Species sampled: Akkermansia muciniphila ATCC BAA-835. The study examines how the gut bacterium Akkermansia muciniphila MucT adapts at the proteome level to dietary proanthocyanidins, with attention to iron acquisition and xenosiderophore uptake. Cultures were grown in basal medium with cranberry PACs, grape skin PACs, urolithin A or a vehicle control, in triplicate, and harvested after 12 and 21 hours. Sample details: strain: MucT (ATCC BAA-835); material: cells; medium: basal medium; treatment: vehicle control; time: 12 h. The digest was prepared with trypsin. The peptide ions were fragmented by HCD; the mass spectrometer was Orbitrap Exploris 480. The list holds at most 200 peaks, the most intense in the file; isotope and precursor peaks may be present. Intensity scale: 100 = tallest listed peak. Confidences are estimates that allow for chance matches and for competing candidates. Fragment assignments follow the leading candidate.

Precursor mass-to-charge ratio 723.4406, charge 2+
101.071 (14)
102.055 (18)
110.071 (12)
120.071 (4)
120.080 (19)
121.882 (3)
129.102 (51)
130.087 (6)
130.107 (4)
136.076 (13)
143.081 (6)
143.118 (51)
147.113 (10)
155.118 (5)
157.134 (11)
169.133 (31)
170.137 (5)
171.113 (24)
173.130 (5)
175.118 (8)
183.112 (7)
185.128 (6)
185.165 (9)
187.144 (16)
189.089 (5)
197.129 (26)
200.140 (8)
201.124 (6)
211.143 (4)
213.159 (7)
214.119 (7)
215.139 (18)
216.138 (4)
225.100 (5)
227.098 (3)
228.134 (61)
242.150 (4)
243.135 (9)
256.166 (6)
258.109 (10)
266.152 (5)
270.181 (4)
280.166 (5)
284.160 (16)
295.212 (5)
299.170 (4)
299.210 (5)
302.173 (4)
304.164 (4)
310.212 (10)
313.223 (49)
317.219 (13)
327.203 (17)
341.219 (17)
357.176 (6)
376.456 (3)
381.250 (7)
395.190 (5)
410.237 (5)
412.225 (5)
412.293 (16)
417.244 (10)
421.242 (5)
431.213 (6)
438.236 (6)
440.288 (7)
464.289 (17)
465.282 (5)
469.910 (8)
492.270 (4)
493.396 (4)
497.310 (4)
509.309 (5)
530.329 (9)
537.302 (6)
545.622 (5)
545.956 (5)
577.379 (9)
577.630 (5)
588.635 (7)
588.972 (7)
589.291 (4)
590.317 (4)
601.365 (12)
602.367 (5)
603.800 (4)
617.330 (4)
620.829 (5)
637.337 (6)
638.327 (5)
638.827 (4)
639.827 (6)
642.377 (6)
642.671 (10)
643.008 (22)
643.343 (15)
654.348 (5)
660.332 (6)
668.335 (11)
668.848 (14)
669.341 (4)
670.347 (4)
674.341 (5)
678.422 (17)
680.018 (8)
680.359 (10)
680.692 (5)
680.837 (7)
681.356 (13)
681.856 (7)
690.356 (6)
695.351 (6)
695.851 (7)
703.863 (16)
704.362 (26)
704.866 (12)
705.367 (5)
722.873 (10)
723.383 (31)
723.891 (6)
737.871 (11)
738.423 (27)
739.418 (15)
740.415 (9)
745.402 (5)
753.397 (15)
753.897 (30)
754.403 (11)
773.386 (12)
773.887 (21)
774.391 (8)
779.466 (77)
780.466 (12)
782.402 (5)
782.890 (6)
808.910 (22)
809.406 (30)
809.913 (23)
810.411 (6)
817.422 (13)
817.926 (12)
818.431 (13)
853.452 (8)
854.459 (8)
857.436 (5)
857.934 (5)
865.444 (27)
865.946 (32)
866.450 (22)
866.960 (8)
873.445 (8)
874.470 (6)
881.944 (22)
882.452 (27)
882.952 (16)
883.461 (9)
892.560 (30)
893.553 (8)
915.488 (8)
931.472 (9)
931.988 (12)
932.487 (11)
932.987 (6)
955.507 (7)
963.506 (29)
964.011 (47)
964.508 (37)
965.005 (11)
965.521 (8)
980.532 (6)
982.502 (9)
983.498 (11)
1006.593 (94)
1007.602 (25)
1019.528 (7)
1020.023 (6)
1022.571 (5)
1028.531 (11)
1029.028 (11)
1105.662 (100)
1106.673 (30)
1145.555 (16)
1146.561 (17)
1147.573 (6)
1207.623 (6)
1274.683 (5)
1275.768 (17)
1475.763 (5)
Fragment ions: 147.113 y1 | 317.219 y3 | 464.289 y4 | 678.422 y6 | 779.466 y7 | 892.560 y8 | 1006.593 y9 | 1105.662 y10 | 1275.768 y12 | 171.113 b2 | 228.134 b3 | 341.219 b4 | 440.288 b5 | 129.102 y1-H2O | 130.087 y1-NH3 | 299.210 y3-H2O | 601.365 y11-NH3 2+ | 537.302 b6-NH3 | 143.118 a2 | 200.140 a3 | 313.223 a4 | 412.293 a5 | 270.181 int. GIV | 327.203 int. IVN | 120.080 immonium F | 130.107 y1-H2O 13C | 780.466 y7 13C | 1007.602 y9 13C | 1106.673 y10 13C
Top hit: GLGIVNITTLFGLK
Confidence: very strong
Mods: none
Chemical formula: C68H116N16O18
Calculated mass: 1444.8654 Da
Bonds covered: 10 of 13
From protein: HPr kinase/phosphorylase (hprK, B2UMM0)
Residues: 217-230
Measured neutral mass: 1444.867 Da